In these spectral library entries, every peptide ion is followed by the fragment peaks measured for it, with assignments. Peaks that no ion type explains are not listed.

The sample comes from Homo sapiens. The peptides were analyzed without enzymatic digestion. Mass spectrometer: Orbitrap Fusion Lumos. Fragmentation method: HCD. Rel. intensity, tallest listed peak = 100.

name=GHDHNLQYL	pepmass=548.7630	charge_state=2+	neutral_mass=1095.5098
#Product m/z	abundance	Annotation
110.071	6	imm(H)
132.102	18	y1
136.076	86	imm(Y)
167.092	3	a2
195.088	9	b2
225.098	5	int HD-28
242.150	4	int LQ
252.109	3	int HN
253.093	5	int HD
264.134	4	int QY-28
281.112	17	b5^2
292.129	4	int QY
295.165	58	y2
310.113	3	b3
337.654	31	b6^2
367.136	4	int DHN
392.678	7	b7-18^2
393.169	21	b7-17^2
401.683	99	b7^2
405.213	8	y3-18
419.181	4	a4
447.172	10	b4
474.703	8	b8-17^2
483.214	20	b8^2
493.252	4	int HNLQ
540.246	6	prec-17^2
561.216	27	b5
646.306	9	a6
656.290	4	b6-18
657.278	4	b6-17
674.301	54	b6
774.365	8	a7
784.349	7	b7-18
785.336	13	b7-17
802.359	100	b7
937.423	3	a8
948.400	6	b8-17
965.423	12	b8
Match probability: 99%

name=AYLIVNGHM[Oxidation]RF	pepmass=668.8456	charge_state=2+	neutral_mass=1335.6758
#Product m/z	abundance	Annotation
110.071	18	imm(H)
120.081	16	imm(F)
136.075	38	imm(Y)
166.086	13	y1
207.113	58	a2
235.108	89	b2
322.186	9	y2
348.192	100	b3
389.174	10	y6^2
406.710	13	y7-64^2
433.280	12	a4
438.711	14	y7^2
461.279	15	b4
551.797	14	y9^2
599.303	11	y5-64
663.303	19	y5
713.346	47	y6-64
777.343	48	y6
812.415	79	y7-64
876.413	80	y7
925.495	44	y8-64
989.499	25	y8
990.500	30	y8+i
1038.584	24	y9-64
1102.581	21	y9
Match probability: 99%

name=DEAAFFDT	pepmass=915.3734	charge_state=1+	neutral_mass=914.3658
#Product m/z	abundance	Annotation
120.081	26	imm(F)
191.117	6	int AF-28
217.082	12	a2
219.112	12	int AF
235.093	5	y2
235.106	5	int FD-28
245.076	37	b2
263.103	14	int FD
267.149	36	int FF-28
272.124	6	int EAA
290.149	5	int AAF
295.144	13	int FF
316.114	100	b3
364.149	12	y3-18
369.142	7	b4-18
382.160	6	y3
387.150	40	b4
410.170	11	int FFD
506.228	6	a5
534.220	5	b5
Match probability: 99%

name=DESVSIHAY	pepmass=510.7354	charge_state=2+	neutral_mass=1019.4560
#Product m/z	abundance	Annotation
110.071	16	imm(H)
136.076	71	imm(Y)
182.081	6	y1
217.082	100	a2
245.077	65	b2
314.098	35	b3-18
332.109	16	b3
338.182	23	int SIH
390.177	57	y3
409.220	15	int SIHA
437.250	7	int VSIH
503.262	12	y4
590.294	56	y5
689.362	23	y6
776.395	68	y7
Match probability: 99%